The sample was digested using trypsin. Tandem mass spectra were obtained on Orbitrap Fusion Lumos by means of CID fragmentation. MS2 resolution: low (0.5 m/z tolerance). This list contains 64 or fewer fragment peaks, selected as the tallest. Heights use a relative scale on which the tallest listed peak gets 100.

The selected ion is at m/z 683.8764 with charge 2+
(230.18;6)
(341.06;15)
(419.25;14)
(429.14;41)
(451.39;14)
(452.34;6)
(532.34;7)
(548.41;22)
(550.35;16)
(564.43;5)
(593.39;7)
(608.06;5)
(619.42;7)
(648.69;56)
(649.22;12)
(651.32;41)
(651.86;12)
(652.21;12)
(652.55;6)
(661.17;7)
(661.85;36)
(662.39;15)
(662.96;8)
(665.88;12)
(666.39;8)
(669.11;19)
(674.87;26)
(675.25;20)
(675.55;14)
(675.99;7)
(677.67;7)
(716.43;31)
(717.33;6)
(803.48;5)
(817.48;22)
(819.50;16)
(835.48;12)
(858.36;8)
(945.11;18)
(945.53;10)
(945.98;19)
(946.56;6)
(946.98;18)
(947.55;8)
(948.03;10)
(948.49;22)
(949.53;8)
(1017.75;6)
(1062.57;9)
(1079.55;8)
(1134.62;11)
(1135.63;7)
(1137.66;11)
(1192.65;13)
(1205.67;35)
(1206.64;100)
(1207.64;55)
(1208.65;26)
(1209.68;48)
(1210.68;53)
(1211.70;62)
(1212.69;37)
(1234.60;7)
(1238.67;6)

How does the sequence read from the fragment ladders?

Since the precursor at m/z 683.8764 has charge 2+, its neutral mass is 1365.738 Da.

The y series is read from the C-terminus and starts from water plus a proton (19.018):
y? 619.42: +600.40 = a gap, left open
y? 716.43: +97.01 = P
y? 817.48: +101.05 = T
y? 948.49: +131.01 = M
From the last y ion to the intact peptide (MH+): 418.26 = N with the terminal +304.21

b fragments, read from the N-terminus, starting with one proton (1.007):
b1 419.25: +418.24 = N with the terminal +304.21
b2 550.35: +131.10 = M
b3 651.32: +100.97 = T
b5 835.48: +184.16 = possibly A + L/I, or P + S
b7 1079.55: +244.07 = possibly D + E, or F + P, or L/I + M, or M(+15.99) + P
b8 1192.65: +113.10 = L/I
The last b ion falls 156.08 short of MH+ minus water, which corresponds to R

Given the precursor mass, the b ion at 835.48 and the y ion at 619.42 break bonds that are 87.15 apart: S

Reading, N- to C-terminus: (tmtpro)-NMTPS[244.07 Da]LR (unresolved stretches are given as masses). Mass does not tell L from I, so L stands for either.

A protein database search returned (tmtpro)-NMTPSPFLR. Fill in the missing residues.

244.07 = PF (calculated 244.121)
The whole peptide comes to 1365.740 Da, against 1365.738 measured.

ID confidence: 99%
Ion assignments:
419.25,b(1)
550.35,b(2)
619.42,y(5)
651.32,b(3)
674.87,prec-H2O(2+)
716.43,y(6)
717.33,y(6)+i
817.48,y(7)
835.48,b(5)
948.49,y(8)
949.53,y(8)+i
1062.57,b(7)-NH3
1079.55,b(7)
1192.65,b(8)